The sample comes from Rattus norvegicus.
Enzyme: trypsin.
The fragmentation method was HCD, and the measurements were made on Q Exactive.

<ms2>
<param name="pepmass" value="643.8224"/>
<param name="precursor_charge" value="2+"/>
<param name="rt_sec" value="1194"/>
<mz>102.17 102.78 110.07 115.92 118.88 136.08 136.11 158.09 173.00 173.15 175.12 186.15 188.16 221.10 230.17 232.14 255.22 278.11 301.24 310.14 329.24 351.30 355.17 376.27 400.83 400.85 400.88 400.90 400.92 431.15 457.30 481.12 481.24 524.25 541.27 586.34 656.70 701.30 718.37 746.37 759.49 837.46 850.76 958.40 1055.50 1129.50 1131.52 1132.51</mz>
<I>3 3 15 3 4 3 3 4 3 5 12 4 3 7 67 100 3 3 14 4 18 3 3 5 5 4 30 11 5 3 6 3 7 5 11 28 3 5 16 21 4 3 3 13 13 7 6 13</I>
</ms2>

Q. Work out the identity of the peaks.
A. y1 +R at 175.12, y2 +G at 232.14, y5 +PPD at 541.27, y6 +C[Carbamidomethyl] at 701.30, y8 +QE at 958.40, b1 +[TMT6plex]-V at 329.24, b2 +Q at 457.30, b3 +E at 586.34, b4 +C[Carbamidomethyl] at 746.37, b7 +PPD at 1055.50, y1-NH3 at 158.09, y5-NH3 at 524.25, a1 at 301.24, a4 at 718.37, int. PPD at 310.14, whole tag at 230.17

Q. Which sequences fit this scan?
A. [TMT6plex]-VQEC[Carbamidomethyl]PPDGR - 99%

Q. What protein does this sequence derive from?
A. ADAMTS-like protein 2 (Adamtsl2, A6JTK4), residues 102 to 110.